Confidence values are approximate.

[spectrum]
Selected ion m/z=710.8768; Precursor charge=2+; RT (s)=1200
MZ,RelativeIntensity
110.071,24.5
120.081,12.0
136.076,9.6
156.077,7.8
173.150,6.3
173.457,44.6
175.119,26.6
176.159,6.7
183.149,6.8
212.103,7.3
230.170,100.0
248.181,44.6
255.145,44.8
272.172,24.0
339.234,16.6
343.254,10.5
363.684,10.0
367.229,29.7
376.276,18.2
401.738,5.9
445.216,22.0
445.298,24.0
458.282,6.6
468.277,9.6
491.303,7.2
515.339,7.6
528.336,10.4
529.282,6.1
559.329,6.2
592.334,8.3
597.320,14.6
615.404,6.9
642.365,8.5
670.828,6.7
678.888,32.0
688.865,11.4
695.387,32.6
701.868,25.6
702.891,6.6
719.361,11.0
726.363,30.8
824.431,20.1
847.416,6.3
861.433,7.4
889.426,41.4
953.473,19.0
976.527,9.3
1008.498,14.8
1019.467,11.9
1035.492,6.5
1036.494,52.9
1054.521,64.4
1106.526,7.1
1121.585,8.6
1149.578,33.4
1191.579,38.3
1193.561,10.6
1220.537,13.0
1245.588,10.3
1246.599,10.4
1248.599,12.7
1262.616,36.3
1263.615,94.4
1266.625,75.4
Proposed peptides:
1) [TMT6plex]-HTEEYFLPR (prob. 99%)
Theoretical neutral mass: 1419.7350 Da
Intensity explained: 51%
Bonds covered: 8 of 8
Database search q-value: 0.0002
Species: Homo sapiens
Order taken from the database: none
Matched peaks: 175.119 -> y1 | 272.172 -> y2 | 695.387 -> y5 | 824.431 -> y6 | 953.473 -> y7 | 1054.521 -> y8 | 367.229 -> b1 | 468.277 -> b2 | 597.320 -> b3 | 726.363 -> b4 | 363.684 -> b4(2+) | 889.426 -> b5 | 445.216 -> b5(2+) | 1036.494 -> b6 | 1149.578 -> b7 | 255.145 -> y2-NH3 | 339.234 -> a1 | 861.433 -> a5 | 1008.498 -> a6 | 1121.585 -> a7 | 701.868 -> precursor-H2O(2+) | 110.071 -> H immonium | 120.081 -> F immonium | 136.076 -> Y immonium | 230.170 -> intact tag

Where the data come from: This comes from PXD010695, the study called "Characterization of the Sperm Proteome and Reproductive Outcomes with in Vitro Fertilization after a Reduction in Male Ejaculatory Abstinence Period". Sample species: Homo sapiens. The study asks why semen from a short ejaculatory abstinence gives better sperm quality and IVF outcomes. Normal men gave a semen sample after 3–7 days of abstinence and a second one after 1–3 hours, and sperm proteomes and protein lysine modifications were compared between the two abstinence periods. The digesting enzyme was trypsin. Spectra were recorded on Orbitrap Fusion using HCD fragmentation.